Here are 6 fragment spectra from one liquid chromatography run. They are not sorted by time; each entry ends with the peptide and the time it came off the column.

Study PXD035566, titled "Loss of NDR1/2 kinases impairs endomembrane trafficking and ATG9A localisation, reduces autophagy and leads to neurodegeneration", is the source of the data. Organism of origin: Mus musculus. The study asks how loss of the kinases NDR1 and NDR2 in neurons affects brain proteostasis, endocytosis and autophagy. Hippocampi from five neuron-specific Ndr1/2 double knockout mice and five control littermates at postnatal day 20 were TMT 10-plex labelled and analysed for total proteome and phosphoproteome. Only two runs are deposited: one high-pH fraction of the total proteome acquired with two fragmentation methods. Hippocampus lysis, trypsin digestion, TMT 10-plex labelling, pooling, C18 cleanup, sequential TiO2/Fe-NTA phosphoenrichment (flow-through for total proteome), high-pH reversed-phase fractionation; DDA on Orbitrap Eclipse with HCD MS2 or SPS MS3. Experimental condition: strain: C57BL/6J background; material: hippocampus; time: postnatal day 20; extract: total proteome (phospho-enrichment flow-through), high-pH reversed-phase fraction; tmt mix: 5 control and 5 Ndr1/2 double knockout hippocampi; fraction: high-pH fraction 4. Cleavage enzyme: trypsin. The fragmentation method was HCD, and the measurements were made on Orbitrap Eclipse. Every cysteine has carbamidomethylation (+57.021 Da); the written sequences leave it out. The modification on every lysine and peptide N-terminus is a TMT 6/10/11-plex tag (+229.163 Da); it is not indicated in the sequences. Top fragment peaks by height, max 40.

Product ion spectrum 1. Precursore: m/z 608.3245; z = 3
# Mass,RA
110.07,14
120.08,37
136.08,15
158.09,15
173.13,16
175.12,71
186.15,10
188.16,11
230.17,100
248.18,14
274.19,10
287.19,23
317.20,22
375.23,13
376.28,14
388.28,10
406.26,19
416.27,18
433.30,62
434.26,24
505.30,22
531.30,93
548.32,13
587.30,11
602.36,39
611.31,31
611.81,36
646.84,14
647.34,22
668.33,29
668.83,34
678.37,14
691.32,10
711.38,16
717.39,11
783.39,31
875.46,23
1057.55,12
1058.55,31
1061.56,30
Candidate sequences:
1. SVDFNRGTDNITVR (confident, 99%)
Identified fragments: {"immonium F": 120.08, "y1-17": 158.09, "y1": 175.12, "whole tag": 230.17, "y2": 274.19, "b1": 317.20, "y3": 375.23, "a2": 388.28, "b2": 416.27, "b3": 531.30, "y5": 602.36, "b9^2": 611.31, "b9^2 isotope": 611.81, "y11^2": 646.84, "y11^2 isotope": 647.34, "b10^2": 668.33, "b10^2 isotope": 668.83, "b4": 678.37, "y6": 717.39, "y8": 875.46}
RT (min): 60.1

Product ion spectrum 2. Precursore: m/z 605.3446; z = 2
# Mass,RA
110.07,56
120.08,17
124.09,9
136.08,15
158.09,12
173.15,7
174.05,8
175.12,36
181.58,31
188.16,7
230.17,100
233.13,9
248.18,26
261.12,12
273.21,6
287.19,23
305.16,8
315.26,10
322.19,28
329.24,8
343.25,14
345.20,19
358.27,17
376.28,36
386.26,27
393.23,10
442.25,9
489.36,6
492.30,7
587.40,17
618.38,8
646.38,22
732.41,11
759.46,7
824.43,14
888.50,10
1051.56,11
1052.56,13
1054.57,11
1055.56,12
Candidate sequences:
1. GVPYLEFR (confident, 99%)
Identified fragments: {"immonium F": 120.08, "immonium Y": 136.08, "y1-17": 158.09, "y1": 175.12, "whole tag": 230.17, "b1": 287.19, "y2-17": 305.16, "y2": 322.19, "a2": 358.27, "b2": 386.26, "a4": 618.38, "b4": 646.38, "b5": 759.46, "y6": 824.43, "b6": 888.50}
RT (min): 97.5

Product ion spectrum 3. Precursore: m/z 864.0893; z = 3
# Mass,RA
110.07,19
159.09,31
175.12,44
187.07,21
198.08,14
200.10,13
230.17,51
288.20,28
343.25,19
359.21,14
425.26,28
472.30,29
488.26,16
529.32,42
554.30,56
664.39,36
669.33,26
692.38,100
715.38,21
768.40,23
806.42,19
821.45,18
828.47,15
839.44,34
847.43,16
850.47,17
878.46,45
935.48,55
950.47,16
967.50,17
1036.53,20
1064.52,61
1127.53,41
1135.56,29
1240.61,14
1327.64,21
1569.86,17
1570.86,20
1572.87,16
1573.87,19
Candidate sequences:
1. LEGYWGEAQSLCQAVDEHLR (confident, 99%)
Identified fragments: {"immonium H": 110.07, "immonium W": 159.09, "y1": 175.12, "internal EG": 187.07, "internal AQ": 200.10, "whole tag": 230.17, "y2": 288.20, "b1": 343.25, "y3": 425.26, "b2": 472.30, "b3": 529.32, "y4": 554.30, "a4": 664.39, "y5": 669.33, "b4": 692.38, "y6": 768.40, "y7": 839.44, "a5": 850.47, "b5": 878.46, "b6": 935.48, "y8-17": 950.47, "y8": 967.50, "a7": 1036.53, "b7": 1064.52, "y9": 1127.53, "b8": 1135.56, "y10": 1240.61, "y11": 1327.64}
RT (min): 140.5

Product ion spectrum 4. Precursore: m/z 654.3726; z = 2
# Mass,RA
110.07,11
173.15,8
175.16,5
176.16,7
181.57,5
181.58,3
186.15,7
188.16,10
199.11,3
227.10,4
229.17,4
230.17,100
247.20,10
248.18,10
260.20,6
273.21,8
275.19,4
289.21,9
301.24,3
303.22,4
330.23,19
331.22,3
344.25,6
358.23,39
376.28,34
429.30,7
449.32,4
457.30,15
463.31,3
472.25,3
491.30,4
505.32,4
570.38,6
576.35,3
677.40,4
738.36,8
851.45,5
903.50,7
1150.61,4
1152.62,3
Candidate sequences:
1. QVISCDK (confident, 99%)
Identified fragments: {"whole tag": 230.17, "a1": 330.23, "b1": 358.23, "y1": 376.28, "a2": 429.30, "b2": 457.30, "y2": 491.30, "b3": 570.38, "y4": 738.36, "y5": 851.45}
RT (min): 43.2

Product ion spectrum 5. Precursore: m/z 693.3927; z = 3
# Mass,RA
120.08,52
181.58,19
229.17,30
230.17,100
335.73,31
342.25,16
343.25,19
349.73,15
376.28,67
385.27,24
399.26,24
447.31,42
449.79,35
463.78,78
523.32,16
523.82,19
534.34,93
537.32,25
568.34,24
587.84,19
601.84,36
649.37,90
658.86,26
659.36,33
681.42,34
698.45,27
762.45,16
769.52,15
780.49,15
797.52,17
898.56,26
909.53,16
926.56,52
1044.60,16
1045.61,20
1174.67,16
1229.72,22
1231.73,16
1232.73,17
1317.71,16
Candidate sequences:
1. RQALVEFENIDSAK (confident, 99%)
Identified fragments: {"immonium F": 120.08, "whole tag": 230.17, "b4^2": 349.73, "y1": 376.28, "b5^2": 399.26, "y2": 447.31, "b6^2": 463.78, "y3": 534.34, "b7^2": 537.32, "b3-17": 568.34, "b8^2": 601.84, "y4": 649.37, "b9^2": 658.86, "b9^2 isotope": 659.36, "b4-17": 681.42, "b4": 698.45, "y5": 762.45, "a5": 769.52, "b5-17": 780.49, "b5": 797.52, "a6": 898.56, "b6-17": 909.53, "b6": 926.56}
RT (min): 85.2

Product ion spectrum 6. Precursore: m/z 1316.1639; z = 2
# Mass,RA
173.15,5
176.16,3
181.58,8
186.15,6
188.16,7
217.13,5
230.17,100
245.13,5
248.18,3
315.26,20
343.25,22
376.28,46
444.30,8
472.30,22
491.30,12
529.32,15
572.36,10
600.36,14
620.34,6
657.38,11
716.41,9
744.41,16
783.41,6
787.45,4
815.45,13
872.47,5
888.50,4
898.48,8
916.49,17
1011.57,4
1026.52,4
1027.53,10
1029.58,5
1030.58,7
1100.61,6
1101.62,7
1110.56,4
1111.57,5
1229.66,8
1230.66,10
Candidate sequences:
1. LEGAGSATIAEVEM[Oxidation]PFYEDK (confident, 99%)
Identified fragments: {"internal PF-28": 217.13, "whole tag": 230.17, "internal PF": 245.13, "a1": 315.26, "b1": 343.25, "y1": 376.28, "a2": 444.30, "b2": 472.30, "y2": 491.30, "b3": 529.32, "a4": 572.36, "b4": 600.36, "y3": 620.34, "b5": 657.38, "a6": 716.41, "b6": 744.41, "y4": 783.41, "a7": 787.45, "b7": 815.45, "a8": 888.50, "b8-18": 898.48, "b8": 916.49, "b9-18": 1011.57, "y6": 1027.53, "b9": 1029.58, "b9 isotope": 1030.58, "b10": 1100.61, "b10 isotope": 1101.62, "y7-64": 1110.56, "y7-64 isotope": 1111.57, "b11": 1229.66, "b11 isotope": 1230.66}
RT (min): 127.6